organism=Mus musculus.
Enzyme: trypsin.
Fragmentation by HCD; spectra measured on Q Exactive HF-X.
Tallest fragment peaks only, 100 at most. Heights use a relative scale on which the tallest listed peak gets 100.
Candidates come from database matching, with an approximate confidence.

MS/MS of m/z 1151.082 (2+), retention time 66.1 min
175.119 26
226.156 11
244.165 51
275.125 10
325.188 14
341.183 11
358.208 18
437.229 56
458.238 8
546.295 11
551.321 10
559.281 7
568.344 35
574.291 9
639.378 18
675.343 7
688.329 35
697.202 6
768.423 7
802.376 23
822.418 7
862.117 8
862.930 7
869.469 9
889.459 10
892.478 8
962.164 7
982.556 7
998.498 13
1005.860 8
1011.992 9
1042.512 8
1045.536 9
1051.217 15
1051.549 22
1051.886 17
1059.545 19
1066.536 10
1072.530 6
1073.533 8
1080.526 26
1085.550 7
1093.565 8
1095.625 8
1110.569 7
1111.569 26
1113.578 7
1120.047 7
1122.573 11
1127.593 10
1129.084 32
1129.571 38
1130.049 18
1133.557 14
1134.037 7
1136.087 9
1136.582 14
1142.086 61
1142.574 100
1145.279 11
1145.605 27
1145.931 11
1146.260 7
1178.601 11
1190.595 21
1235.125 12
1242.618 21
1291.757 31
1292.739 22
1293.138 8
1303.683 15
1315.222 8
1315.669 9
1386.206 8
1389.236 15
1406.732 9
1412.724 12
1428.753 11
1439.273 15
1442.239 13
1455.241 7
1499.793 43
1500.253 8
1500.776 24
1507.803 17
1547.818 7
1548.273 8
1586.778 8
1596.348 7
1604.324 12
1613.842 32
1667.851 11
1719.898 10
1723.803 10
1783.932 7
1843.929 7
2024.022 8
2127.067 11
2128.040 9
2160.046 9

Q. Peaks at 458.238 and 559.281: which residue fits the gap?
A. Measured gap 101.043 versus residue mass 101.048: a match to threonine (T).

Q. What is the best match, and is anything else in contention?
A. [Acetyl]-STARTENPVIMGLSSQNGQLR
Confidence: 99%
Could also be: none in contention

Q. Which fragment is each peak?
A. 175.119 y1 +R | 889.459 y8 | 1059.545 y10 +GL | 1190.595 y11 +M | 1303.683 y12 +I | 1499.793 y14 +PV | 1613.842 y15 +N | 1843.929 y17 +TE | 458.238 b4 | 559.281 b5 +T | 688.329 b6 +E | 802.376 b7 +N | 998.498 b9 +PV | 1111.569 b10 +I | 1242.618 b11 +M | 1412.724 b13 +GL | 1586.778 b15 +SS | 2127.067 b20 | 1042.512 y10-NH3 | 862.930 y16-H2O++ | 1093.565 b10-H2O | 1142.086 precursor-H2O++ | 1142.574 precursor-NH3++
Probable co-eluting peptide: IWHHTFYNELRVAPEEHPVLLTEAPLNPK [z=3] - 244.165 y2 | 358.208 y3 | 437.229 b3 | 568.344 y5 | 574.291 b4 | 768.423 y7 | 869.469 y8 | 982.556 y9 | 1291.757 y12 | 1667.851 b13 | 2160.046 b17